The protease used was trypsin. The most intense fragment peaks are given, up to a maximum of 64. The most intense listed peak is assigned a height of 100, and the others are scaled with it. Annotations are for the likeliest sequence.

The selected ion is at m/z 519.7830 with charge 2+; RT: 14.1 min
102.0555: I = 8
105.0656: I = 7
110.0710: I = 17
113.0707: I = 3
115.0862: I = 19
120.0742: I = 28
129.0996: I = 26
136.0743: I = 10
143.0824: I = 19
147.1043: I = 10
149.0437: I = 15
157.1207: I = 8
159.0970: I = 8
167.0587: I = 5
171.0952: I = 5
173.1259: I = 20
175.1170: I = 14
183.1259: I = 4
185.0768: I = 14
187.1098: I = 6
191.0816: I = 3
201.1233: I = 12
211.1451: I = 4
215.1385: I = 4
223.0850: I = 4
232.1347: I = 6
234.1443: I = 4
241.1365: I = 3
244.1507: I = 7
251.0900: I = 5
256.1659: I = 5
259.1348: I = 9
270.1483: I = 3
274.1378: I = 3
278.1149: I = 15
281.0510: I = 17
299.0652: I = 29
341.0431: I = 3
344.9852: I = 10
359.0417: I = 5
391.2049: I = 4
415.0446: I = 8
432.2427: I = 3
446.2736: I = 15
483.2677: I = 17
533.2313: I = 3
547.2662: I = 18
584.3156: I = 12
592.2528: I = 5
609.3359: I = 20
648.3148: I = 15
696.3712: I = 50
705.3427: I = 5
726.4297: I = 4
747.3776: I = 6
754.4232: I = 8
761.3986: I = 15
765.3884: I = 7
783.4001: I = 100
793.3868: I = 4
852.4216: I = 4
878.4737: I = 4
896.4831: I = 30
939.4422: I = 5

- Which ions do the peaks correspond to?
  175.12 = y_1, 446.27 = y_4, 609.34 = y_5, 696.37 = y_6, 783.40 = y_7, 896.48 = y_8, 143.08 = b_2, 256.17 = b_3, 765.39 = y_7-H2O, 878.47 = y_8-H2O, 115.09 = a_2, 136.07 = Y immonium

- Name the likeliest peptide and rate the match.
  AALSSYGTIR (high)

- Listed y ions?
  y1, y4, y5, y6, y7 and y8.

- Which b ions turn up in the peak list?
  b2 and b3.

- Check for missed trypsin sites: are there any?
  No missed sites.